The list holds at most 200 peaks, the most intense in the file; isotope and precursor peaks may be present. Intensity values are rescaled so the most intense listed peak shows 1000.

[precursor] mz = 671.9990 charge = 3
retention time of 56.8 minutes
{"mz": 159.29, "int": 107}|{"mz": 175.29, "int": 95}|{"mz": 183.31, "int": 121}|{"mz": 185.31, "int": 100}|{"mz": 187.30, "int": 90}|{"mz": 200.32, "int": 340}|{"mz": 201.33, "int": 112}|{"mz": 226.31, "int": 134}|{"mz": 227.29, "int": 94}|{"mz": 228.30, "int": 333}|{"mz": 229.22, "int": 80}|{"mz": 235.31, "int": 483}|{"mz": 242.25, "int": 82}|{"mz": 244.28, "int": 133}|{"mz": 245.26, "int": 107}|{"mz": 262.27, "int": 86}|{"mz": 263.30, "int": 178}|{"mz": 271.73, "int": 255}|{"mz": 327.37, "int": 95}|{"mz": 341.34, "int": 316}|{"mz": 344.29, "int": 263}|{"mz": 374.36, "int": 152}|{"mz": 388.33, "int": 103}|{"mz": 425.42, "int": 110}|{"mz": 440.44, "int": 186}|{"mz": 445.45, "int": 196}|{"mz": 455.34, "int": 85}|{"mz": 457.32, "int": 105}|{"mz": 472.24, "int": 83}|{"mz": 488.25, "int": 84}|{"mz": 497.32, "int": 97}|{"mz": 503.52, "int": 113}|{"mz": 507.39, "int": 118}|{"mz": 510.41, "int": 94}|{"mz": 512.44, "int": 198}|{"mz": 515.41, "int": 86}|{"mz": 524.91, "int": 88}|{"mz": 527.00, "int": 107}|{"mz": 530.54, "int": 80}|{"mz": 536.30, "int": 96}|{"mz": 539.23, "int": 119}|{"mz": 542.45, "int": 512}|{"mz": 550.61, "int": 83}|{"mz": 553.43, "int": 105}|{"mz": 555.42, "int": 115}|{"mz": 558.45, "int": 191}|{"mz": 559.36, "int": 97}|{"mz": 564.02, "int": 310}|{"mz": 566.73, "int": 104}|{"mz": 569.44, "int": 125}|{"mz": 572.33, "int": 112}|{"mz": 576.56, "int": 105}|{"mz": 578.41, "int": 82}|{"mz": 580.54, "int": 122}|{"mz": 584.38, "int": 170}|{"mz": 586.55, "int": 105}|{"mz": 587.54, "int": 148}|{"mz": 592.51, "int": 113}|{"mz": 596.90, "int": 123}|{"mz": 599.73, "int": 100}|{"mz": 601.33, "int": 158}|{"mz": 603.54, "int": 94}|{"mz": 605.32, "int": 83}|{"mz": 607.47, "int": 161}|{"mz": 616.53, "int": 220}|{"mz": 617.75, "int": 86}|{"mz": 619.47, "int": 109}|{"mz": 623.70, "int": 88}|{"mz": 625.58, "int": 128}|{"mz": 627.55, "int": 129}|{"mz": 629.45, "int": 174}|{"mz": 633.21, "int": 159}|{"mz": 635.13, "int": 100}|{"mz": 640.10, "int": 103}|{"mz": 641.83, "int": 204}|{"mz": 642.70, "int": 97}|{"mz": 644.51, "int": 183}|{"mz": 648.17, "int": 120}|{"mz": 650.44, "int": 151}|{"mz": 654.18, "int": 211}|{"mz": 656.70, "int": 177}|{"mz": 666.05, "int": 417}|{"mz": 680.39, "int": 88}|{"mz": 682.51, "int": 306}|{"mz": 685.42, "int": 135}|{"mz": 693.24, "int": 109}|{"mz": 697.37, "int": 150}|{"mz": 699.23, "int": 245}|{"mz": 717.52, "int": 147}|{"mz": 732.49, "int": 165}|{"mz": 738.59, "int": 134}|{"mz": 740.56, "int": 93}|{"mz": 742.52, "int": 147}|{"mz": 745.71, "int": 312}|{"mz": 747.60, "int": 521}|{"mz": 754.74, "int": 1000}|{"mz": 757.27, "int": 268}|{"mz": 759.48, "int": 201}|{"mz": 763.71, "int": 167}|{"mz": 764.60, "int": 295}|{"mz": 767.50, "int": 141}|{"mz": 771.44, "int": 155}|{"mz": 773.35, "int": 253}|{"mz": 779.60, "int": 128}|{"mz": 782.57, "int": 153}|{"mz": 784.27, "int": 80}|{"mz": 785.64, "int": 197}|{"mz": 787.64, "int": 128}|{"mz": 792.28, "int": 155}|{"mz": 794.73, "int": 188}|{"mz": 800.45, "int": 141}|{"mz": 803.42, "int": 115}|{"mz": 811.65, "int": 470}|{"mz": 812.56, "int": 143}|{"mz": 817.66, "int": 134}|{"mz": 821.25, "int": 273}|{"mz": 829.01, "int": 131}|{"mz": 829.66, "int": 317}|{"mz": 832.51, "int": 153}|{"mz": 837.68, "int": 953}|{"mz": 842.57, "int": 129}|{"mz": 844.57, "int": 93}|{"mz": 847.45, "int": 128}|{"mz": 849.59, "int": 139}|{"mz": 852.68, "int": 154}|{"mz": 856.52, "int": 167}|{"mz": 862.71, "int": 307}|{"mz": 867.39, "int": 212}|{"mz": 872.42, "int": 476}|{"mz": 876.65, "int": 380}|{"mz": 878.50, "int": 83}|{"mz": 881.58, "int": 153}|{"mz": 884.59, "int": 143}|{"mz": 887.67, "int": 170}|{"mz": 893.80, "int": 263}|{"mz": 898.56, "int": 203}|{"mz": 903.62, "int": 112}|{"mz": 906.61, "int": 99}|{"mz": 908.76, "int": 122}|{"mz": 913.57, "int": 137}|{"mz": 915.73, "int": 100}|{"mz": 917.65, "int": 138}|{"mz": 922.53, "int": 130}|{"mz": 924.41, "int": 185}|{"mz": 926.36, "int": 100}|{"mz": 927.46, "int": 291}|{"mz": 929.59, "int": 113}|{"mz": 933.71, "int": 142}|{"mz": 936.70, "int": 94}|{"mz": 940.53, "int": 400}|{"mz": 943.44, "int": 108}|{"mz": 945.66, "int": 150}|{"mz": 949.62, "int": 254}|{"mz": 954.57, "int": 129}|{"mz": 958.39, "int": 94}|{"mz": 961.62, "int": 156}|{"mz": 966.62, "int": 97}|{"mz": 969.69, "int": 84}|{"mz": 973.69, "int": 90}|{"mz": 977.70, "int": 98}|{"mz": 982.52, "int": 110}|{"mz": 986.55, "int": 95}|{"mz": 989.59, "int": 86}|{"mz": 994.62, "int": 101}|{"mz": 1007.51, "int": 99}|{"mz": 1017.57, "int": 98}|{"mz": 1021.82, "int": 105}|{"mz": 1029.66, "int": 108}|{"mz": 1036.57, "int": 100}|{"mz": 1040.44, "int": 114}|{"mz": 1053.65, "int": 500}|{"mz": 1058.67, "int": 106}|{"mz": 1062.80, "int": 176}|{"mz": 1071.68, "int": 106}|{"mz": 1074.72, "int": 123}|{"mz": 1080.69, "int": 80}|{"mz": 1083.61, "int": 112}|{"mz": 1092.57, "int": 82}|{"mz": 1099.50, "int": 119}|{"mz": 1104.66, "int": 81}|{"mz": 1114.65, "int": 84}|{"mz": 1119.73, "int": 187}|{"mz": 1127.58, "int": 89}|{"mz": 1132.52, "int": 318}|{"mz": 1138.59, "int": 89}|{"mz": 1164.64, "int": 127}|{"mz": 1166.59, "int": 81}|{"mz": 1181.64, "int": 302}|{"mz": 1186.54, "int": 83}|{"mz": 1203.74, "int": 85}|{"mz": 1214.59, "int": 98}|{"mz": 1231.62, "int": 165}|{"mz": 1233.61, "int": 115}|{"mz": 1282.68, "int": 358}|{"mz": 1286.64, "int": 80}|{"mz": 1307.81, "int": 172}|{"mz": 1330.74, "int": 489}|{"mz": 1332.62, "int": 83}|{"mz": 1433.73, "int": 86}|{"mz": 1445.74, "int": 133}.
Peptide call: YVEDPQTQLEEGISHLR (confidence 99%)
Modifications: none
Calculated monoisotopic mass: 2012.9803 Da
Bonds covered: 9 of 16
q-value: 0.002
Source protein: MICOS complex subunit (APOO, A0A6J0TCS8)
Location: 73-89
Measured neutral mass: 2012.975 Da
Fragment annotation: 512.44 = y4, 682.51 = y6 +GI, 811.65 = y7 +E, 940.53 = y8 +E, 1053.65 = y9 +L, 1181.64 = y10 +Q, 1282.68 = y11 +T, 754.74 = y13^2+ +PQ, 876.65 = y15^2+ +ED, 1332.62 = b11, 607.47 = y5-H2O, 235.31 = a2, 666.05 = precursor-H2O^3+, 812.56 = y7 isotope

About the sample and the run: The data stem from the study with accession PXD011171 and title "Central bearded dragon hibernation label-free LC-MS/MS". organism=Pogona vitticeps. Enzymatic digestion was performed using trypsin. The data come from Orbitrap Fusion Lumos. Fragment masses are of low resolution, good to about 0.5 m/z.